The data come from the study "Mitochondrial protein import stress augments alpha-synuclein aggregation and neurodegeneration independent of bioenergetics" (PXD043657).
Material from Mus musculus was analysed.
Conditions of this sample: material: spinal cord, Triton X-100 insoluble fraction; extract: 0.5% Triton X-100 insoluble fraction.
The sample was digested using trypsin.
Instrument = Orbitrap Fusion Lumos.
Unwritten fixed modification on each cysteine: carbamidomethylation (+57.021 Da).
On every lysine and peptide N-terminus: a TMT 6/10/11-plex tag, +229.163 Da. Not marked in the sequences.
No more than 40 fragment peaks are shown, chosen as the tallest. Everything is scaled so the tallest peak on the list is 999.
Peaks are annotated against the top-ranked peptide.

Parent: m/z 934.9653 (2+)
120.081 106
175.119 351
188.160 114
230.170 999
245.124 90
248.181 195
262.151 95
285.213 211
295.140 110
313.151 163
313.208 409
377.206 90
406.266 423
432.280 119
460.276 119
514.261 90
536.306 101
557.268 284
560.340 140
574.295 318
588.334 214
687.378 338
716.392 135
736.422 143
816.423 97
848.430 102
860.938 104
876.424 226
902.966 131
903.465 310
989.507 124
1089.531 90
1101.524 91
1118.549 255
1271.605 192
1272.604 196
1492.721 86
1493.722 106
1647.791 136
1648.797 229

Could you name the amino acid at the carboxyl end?
R, that is, arginine.

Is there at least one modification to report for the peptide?
Yes. The peptide carries the following: oxidation on M1.

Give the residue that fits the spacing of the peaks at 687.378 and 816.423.
Gap 129.045: glutamate (E), residue mass 129.043.

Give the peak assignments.
120.081: imm(F) | 175.119: y1 | 230.170: cleaved tag | 245.124: y2-NH3 | 262.151: y2 | 295.140: int. PSQ-H2O | 313.151: int. PSQ | 377.206: b1 | 460.276: b2-CH4SO | 557.268: y5-NH3 | 574.295: y5 | 588.334: b3-CH4SO | 687.378: y6 | 716.392: b4-CH4SO | 816.423: y7 | 876.424: b5-CH4SO | 902.966: parent-CH4SO++ | 989.507: b6-CH4SO | 1089.531: y9 | 1118.549: b7-CH4SO | 1492.721: y12 | 1493.722: y12 isotope

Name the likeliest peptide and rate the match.
M[+15.9949]FQQCLELPSQSR (99%)

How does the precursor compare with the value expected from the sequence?
The calculated value is m/z 934.9634, and the resulting error is +2.0 ppm.

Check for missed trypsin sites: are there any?
No missed cleavages.